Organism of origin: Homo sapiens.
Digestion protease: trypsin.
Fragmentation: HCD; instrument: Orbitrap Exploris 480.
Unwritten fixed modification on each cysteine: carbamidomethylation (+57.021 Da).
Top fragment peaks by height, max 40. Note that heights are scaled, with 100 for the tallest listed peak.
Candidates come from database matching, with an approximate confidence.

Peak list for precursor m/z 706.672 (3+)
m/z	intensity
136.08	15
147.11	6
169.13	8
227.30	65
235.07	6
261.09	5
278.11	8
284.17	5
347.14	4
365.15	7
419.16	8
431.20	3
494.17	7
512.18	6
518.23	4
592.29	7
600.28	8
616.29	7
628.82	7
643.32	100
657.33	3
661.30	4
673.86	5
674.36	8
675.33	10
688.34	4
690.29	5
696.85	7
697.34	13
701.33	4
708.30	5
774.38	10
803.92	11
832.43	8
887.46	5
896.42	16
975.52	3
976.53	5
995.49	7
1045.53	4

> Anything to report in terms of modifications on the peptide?
Yes, specifically oxidation on M4 and oxidation on M15.

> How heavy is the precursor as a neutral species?
It is 2116.994 Da, since (m/z − 1.00728) × 3 gives that value.

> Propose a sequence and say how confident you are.
YNSM(+15.99)PVPGPNGTILM(+15.99)ETHK - almost certain, 99%

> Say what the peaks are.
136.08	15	immonium Y
147.11	6	y1
169.13	8	unassigned
227.30	65	unassigned
235.07	6	unassigned
261.09	5	b2-NH3
278.11	8	b2
284.17	5	y2
347.14	4	b3-H2O
365.15	7	b3
419.16	8	unassigned
431.20	3	int SM(+15.99)PV
494.17	7	b4-H2O
512.18	6	b4
518.23	4	unassigned
592.29	7	unassigned
600.28	8	unassigned
616.29	7	unassigned
628.82	7	y11++
643.32	100	unassigned
657.33	3	y12++
661.30	4	y5
673.86	5	unassigned
674.36	8	unassigned
675.33	10	unassigned
688.34	4	unassigned
690.29	5	b6-H2O
696.85	7	y13-H2O++
697.34	13	y13-NH3++
701.33	4	unassigned
708.30	5	b6
774.38	10	y6
803.92	11	y15++
832.43	8	unassigned
887.46	5	y7
896.42	16	unassigned
975.52	3	unassigned
976.53	5	unassigned
995.49	7	unassigned
1045.53	4	y9